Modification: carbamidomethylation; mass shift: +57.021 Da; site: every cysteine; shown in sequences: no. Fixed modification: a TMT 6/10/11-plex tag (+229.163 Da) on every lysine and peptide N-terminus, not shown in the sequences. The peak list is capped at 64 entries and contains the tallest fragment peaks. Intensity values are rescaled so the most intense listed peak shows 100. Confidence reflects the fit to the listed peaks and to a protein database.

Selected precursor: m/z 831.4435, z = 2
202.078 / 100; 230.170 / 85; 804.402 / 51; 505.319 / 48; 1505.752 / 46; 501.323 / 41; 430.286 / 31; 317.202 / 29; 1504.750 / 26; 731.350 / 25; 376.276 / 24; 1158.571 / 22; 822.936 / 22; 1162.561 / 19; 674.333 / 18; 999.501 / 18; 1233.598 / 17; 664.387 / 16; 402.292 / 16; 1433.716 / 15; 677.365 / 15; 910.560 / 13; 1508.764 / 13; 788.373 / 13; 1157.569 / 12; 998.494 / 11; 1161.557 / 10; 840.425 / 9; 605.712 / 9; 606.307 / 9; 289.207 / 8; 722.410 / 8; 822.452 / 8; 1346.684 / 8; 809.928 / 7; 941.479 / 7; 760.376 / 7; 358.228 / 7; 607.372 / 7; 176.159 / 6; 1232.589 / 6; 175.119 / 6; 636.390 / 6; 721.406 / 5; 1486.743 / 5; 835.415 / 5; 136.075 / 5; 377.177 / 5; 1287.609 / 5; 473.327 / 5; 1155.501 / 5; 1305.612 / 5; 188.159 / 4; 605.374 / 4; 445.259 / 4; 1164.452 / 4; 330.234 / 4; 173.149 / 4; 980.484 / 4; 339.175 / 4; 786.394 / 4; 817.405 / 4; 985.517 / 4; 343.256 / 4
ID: SLAYGTYGDEK [99%]
Modified residues: only the fixed ones; Theoretical neutral mass: 1660.8714 Da; Bonds covered: 9 of 10; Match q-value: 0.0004; Source protein: Peptidyl-prolyl cis-trans isomerase (EU348_21220, A0A411DTB1); Location: 145-155; Neutral mass: 1660.872 Da; Peptide ends: one end was not made by the enzyme; Order not shown by the fragments: G8-D9
Peak identities: 230.170: cleaved tag, 505.319: y2, 501.323: b3, 430.286: b2, 317.202: b1, 376.276: y1, 822.936: parent-NH3²⁺, 664.387: b4, 402.292: a2, 677.365: y4, 1157.569: b9, 998.494: y7, 1161.557: y8, 840.425: y5, 289.207: a1, 822.452: b6, 941.479: y6, 1232.589: y9, 636.390: a4, 721.406: b5, 136.075: imm. Y, 473.327: a3, 980.484: y7-H2O, 985.517: b7

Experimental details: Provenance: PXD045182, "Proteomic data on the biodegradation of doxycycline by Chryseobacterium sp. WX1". The sample material stems from Chryseobacterium sp. P567. Sample details: strain: WX1; material: cells; time: 24 h; medium: doxycycline degradation medium. Proteins were cut into peptides with trypsin. Peptides were fragmented with HCD and the spectra were recorded on Orbitrap Exploris 480.